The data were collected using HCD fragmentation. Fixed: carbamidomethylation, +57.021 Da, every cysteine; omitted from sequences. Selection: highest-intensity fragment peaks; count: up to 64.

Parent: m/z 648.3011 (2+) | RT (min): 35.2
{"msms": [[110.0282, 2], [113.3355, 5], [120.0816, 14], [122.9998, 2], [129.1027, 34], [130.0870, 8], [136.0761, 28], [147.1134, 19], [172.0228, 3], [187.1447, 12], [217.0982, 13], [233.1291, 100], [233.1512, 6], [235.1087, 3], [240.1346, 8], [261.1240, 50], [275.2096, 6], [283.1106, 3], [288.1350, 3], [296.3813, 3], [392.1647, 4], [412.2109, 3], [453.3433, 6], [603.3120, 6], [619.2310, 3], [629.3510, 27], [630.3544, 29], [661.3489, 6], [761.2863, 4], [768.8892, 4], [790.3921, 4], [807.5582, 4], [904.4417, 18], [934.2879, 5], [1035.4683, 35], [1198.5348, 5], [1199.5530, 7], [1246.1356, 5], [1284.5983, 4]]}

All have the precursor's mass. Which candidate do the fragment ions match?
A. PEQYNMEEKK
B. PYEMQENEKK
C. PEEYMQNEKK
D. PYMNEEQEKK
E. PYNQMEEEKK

Final answer: D, PYMNEEQEKK. Matching b and y ions: 3 for A, 5 for B, 3 for C, 9 for D and 5 for E.

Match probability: 99%
Fragment assignments:
129.1027,y1-H2O
130.0870,y1-NH3
136.0761,Imm-Y
147.1134,y1
233.1291,a2
261.1240,b2
275.2096,y2
392.1647,b3
661.3489,y5
790.3921,y6
904.4417,y7
1035.4683,y8
1198.5348,y9